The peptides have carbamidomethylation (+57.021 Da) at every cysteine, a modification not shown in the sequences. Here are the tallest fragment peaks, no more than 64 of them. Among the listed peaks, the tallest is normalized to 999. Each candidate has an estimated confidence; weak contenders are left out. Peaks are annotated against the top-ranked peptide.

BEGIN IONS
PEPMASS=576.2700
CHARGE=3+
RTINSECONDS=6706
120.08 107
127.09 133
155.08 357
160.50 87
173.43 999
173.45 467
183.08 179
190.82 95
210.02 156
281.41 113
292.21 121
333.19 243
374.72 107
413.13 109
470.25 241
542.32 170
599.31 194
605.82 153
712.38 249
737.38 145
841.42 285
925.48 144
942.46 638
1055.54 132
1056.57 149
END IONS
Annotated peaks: y2 +WK (333.19) | y3 +H (470.25) | y5 +LE (712.38) | y6 +E (841.42) | y7 +T (942.46) | y8 +L (1055.54) | b2-H2O (183.08) | b4-H2O (413.13)
Sequence: EADDSGPLTELEHWK, probability 90%
Share of listed intensity explained: 36%
From protein: Dynein axonemal heavy chain 8 (Dnah8, Q91XQ0)
Residues: 409-423
Taxon: Mus musculus
Measured neutral mass: 1725.788 Da

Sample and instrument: Species: Mus musculus. The sample: material: testis lysate; treatment: SLX/SLXL1 antibody immunoprecipitation. Protease for the digest: trypsin. For these spectra the fragmentation method was HCD.